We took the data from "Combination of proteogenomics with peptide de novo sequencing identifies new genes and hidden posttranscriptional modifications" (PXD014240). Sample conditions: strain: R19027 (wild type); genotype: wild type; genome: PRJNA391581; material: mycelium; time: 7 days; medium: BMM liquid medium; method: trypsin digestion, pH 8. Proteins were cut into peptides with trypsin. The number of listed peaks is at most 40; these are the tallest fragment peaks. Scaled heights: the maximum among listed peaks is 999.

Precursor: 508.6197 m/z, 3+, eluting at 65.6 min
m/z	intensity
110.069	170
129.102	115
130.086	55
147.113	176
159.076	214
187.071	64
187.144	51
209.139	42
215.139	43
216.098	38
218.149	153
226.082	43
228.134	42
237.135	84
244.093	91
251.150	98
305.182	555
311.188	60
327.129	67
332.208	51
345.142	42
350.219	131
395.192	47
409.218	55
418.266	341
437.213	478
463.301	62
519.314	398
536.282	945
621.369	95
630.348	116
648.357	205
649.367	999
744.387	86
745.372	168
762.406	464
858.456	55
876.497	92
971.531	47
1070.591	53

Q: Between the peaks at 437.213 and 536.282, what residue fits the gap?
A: The residue matching the gap of 99.069 is valine (V), residue mass 99.068.

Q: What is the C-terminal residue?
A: K = lysine.

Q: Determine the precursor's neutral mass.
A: Result 1522.837 Da; calc: (m/z − 1.00728) × 3.

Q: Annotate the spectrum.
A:
ion	m/z
y(1) +K	147.113
y(2) +A	218.149
y(3) +S	305.182
y(4) +I	418.266
y(5) +T	519.314
y(6) +E	648.357
y(7) +N	762.406
b(2) +DA	187.071
b(4) +IH	437.213
b(5) +V	536.282
b(6) +L	649.367
b(8) +IN	876.497
y(1)-H2O	129.102
y(1)-NH3	130.086
y(6)-H2O	630.348
y(7)-H2O	744.387
y(7)-NH3	745.372
y(8)-NH3	858.456
y(9)-NH3	971.531
a(2)	159.076
a(4)	409.218
a(6)	621.369
internal TI-CO	187.144
internal HV-CO	209.139
internal TI	215.139
internal NE-CO	216.098
internal NE-H2O	226.082
internal IN	228.134
internal HV	237.135
internal NE	244.093
internal IH	251.150
internal NET-H2O	327.129
internal NET	345.142
internal IHV	350.219
internal IHVL	463.301

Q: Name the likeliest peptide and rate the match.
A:
#1 DAIHVLINETISAK - secure, 99%

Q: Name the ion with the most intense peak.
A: m/z 649.367 corresponds to b(6), i.e. the first 6 residues (DAIHVL), charge 1+.

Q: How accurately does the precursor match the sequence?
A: m/z calculated: 508.6191. Resulting error: +1.2 ppm.

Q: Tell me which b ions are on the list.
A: b2, b4, b5, b6 and b8.

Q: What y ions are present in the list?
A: y1, y2, y3, y4, y5, y6 and y7.